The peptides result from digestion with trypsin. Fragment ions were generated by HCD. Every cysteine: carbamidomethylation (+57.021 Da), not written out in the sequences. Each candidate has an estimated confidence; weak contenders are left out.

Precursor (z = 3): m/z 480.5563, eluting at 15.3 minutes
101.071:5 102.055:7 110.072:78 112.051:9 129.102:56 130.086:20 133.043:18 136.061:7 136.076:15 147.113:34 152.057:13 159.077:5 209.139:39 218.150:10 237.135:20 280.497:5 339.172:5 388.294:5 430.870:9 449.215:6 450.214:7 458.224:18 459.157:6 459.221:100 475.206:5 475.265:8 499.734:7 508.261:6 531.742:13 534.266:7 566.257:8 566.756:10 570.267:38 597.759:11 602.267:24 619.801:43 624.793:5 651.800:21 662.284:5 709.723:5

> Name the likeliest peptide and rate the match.
HVSRAYGGSM[Oxidation]CAK
Confidence: firm

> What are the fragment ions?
{"immonium H": 110.072, "y1-H2O": 129.102, "y1-NH3": 130.086, "immonium C(cam)": 133.043, "immonium Y": 136.076, "y1": 147.113, "a2": 209.139, "y2": 218.150, "b2": 237.135, "b9-H2O(2+)": 449.215, "b9(2+)": 458.224, "precursor-CH4SO(3+)": 459.221, "b10(2+)": 531.742, "y11-CH4SO(2+)": 570.267, "y11(2+)": 602.267, "y12-CH4SO(2+)": 619.801, "y12(2+)": 651.800}

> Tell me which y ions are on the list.
y1, y2, y11 and y12.

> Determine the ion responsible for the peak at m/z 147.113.
The m/z 147.113 peak is y1, meaning the last residue (K), charge 1+.